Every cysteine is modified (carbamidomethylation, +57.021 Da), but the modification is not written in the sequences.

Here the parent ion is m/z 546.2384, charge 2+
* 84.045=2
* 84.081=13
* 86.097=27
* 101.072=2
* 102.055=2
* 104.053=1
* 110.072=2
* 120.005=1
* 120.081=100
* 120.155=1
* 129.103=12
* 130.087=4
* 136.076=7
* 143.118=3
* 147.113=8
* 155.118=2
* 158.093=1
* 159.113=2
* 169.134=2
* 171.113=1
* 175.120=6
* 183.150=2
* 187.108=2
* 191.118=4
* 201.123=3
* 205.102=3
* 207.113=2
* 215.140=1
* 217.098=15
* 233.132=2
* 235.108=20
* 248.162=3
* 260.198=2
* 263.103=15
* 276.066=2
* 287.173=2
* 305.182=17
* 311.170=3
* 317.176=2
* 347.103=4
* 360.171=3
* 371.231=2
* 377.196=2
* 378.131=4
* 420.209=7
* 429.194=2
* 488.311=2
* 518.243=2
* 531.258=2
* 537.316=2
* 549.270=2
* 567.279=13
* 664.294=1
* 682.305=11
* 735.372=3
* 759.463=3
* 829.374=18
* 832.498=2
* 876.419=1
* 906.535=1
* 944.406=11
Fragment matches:
84.08 immonium K-NH3
120.08 immonium F
129.10 y1-H2O
130.09 y1-NH3
147.11 y1
235.11 a2
248.16 y2
263.10 b2
287.17 y3-H2O
305.18 y3
378.13 int(DFD)
420.21 y4
549.27 y5-H2O
567.28 y5
664.29 y6-H2O
682.31 y6
829.37 y7
944.41 y8
Candidates, best first: {"FDFDFDGTK": "confident"}
Elemental formula: C51H66N10O17; Error: +1.4 ppm; Bonds covered: 8 of 8; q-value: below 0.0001; Residues the ladder does not order: none

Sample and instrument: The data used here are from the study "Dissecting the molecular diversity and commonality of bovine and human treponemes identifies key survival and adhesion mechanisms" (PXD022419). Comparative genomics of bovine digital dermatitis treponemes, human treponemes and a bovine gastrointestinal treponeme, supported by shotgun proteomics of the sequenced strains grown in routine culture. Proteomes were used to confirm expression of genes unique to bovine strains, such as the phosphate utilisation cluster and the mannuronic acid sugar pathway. Experimental condition: organism: Treponema phagedenis; material: cell pellet. Cleavage enzyme: trypsin. Analysis was carried out on Q Exactive.